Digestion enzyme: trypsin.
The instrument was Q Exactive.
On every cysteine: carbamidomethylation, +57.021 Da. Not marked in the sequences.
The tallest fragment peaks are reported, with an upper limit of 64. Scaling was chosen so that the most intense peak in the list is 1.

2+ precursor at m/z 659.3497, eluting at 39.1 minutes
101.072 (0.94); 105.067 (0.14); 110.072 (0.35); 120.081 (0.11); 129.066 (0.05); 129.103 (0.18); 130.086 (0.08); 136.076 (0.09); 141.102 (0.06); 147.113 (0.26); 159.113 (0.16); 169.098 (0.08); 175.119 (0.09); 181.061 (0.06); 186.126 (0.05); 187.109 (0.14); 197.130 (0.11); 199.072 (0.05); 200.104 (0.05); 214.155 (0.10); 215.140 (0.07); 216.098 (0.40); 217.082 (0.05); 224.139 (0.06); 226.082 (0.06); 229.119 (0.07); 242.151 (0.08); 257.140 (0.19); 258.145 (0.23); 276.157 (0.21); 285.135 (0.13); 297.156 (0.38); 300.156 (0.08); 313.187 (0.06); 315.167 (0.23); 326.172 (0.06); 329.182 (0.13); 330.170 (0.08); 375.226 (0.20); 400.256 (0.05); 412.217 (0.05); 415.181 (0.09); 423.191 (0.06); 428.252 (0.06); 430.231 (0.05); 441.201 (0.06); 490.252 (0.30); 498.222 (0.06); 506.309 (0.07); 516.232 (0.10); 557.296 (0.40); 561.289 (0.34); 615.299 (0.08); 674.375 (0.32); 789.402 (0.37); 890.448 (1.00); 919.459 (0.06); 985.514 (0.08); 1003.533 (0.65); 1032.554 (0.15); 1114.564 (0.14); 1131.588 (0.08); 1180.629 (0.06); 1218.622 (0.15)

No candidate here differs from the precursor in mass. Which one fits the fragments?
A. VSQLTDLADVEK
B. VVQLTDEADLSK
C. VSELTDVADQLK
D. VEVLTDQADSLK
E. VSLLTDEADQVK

The answer is A, VSQLTDLADVEK. Matched b and y ions stand at 14 for A, 2 for B, 4 for C, 3 for D and 4 for E.

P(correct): 99%
Labelled peaks:
mz,ion
101.072,imm(Q)
129.103,y1-18
130.086,y1-17
147.113,y1
159.113,a2
169.098,b2-18
187.109,b2
197.130,int(LT-18)
199.072,int(TD-18)
214.155,int(QL-28)
215.140,int(LT)
216.098,int(SQ)
217.082,int(TD)
229.119,int(DL)
242.151,int(QL)
258.145,y2-18
276.157,y2
297.156,b3-18
300.156,int(DLA)
315.167,b3
329.182,y6-17^2
375.226,y3
400.256,a4
415.181,int(DLAD)
428.252,b4
430.231,int(SQLT)
490.252,y4
557.296,y10-18^2
561.289,y5
674.375,y6
789.402,y7
890.448,y8
985.514,y9-18
1003.533,y9
1114.564,y10-17
1131.588,y10
1218.622,y11